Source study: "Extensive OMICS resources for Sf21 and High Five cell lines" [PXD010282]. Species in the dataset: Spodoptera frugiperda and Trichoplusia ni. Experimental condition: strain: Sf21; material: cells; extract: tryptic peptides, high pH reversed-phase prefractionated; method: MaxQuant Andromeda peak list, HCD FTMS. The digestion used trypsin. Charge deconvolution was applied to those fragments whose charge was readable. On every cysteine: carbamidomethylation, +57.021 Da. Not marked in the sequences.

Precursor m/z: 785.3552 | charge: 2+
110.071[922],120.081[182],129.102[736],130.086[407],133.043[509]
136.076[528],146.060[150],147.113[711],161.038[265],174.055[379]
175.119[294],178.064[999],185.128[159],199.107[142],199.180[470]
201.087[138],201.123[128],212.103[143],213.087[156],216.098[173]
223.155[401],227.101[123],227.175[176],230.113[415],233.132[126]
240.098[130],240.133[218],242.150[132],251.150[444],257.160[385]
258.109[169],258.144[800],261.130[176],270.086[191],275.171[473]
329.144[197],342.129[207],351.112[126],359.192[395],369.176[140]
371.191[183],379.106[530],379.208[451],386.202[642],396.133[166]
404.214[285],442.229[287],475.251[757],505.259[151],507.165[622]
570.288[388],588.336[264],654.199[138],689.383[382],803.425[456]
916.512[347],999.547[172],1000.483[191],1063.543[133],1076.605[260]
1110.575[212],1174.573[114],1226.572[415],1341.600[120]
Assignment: CW[Dioxidation]QM[Oxidation]LNTLAEQK
Confidence in the match: fairly confident
Calculated mass: 1568.6963 Da
Measured neutral mass: 1568.696 Da
Assigned peaks:
129.10,y1-H2O
130.09,y1-NH3
133.04,a1
147.11,y1
257.16,y2-H2O
258.14,y2-NH3
275.17,y2
329.14,internal-AEQ
351.11,a2
379.11,b2
386.20,y3-H2O
404.21,y3
442.23,internal-LAEQ
475.25,y4
507.17,b3
588.34,y5
654.20,b4
689.38,y6
803.43,y7
916.51,y8
999.55,y9-CH4SO
1063.54,y9
1174.57,y10-NH3